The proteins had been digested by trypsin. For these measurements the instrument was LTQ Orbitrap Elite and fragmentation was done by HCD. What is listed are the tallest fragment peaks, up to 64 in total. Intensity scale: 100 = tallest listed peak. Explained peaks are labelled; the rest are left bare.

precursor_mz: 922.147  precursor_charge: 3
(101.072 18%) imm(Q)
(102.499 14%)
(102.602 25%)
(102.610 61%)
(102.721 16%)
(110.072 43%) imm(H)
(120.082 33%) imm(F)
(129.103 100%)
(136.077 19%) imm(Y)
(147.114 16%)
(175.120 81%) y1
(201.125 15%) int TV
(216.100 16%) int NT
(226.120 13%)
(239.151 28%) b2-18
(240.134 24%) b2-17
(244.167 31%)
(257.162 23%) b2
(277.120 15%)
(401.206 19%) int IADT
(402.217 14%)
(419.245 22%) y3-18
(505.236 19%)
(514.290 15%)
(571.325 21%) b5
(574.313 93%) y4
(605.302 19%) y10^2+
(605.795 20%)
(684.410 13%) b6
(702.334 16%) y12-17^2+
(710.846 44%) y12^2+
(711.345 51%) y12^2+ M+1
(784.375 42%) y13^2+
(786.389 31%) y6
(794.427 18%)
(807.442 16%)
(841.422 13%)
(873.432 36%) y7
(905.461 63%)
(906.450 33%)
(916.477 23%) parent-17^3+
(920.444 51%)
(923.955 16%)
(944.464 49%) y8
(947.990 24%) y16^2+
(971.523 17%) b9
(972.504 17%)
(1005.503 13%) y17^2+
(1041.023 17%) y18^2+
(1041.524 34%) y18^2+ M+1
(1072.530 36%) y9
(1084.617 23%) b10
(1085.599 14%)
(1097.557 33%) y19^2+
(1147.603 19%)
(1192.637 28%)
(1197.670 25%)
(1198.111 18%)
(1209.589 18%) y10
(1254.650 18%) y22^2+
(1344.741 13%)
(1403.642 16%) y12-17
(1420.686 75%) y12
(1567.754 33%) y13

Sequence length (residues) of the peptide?
Peptide length = 24 residues.

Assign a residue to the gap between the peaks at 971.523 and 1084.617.
The peaks are 113.094 apart, matching leucine or isoleucine (L/I) with residue mass 113.084.

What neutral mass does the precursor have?
2763.419 Da, obtained as 3 × (m/z − 1.00728).

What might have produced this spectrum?
KQNTVIADTLIFPNHQASPDHVYR, high

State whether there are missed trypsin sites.
Count: 1. Location: after K1.

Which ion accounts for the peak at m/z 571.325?
m/z 571.325 represents b5, namely the first 5 residues (KQNTV), charge 1+.

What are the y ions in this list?
y1, y4, y6, y7, y8, y9, y10, y12, y13, y16, y17, y18, y19 and y22.